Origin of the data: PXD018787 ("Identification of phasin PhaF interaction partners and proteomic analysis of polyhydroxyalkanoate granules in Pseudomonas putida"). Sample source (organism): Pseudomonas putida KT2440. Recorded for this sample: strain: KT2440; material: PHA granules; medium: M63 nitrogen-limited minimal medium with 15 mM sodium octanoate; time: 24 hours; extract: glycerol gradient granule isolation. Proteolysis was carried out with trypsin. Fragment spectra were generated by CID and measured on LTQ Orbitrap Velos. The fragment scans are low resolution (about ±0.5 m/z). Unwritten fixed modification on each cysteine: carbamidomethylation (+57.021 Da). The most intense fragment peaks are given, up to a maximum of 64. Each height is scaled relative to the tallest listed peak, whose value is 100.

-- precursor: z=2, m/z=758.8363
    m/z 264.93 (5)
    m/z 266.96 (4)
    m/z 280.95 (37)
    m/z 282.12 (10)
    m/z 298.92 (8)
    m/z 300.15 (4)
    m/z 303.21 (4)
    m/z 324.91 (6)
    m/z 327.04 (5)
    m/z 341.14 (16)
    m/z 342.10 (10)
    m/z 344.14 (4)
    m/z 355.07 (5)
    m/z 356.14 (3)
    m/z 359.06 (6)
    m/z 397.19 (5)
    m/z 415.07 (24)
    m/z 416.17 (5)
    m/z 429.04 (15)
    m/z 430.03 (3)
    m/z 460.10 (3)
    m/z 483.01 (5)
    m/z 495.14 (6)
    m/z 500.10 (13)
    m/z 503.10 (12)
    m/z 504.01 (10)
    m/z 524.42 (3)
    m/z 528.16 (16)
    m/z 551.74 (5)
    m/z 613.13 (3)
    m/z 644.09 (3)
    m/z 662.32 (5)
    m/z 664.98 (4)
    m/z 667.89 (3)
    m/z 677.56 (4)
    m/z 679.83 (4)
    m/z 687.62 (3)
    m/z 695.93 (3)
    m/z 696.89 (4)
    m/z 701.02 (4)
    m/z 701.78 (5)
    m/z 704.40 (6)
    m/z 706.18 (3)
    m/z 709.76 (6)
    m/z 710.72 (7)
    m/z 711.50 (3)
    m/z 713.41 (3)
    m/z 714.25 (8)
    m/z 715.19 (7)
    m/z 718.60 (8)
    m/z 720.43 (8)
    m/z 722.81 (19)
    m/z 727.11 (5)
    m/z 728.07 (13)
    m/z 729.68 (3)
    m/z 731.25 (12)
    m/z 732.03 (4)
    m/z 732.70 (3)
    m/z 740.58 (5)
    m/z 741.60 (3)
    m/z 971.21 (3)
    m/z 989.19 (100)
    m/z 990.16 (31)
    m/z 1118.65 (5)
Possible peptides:
1) IADDIPEEEDSQR: 0.90
Modified residues: none
Formula: C61H97N17O28
Source protein: Inner membrane protein AmpE (PP_0790, Q88PQ8)
Position in protein: 234-246
Protein's organism: Pseudomonas putida
Precursor neutral mass: 1515.658 Da
Stretches of unproven order: I1-D4, P6-S11, Q12-R13
Annotated peaks: 303.21 -> y2 | 397.19 -> b4-H2O | 415.07 -> b4 | 416.17 -> b4 iso1 | 500.10 -> a5 | 528.16 -> b5 | 989.19 -> y8 | 990.16 -> y8 iso1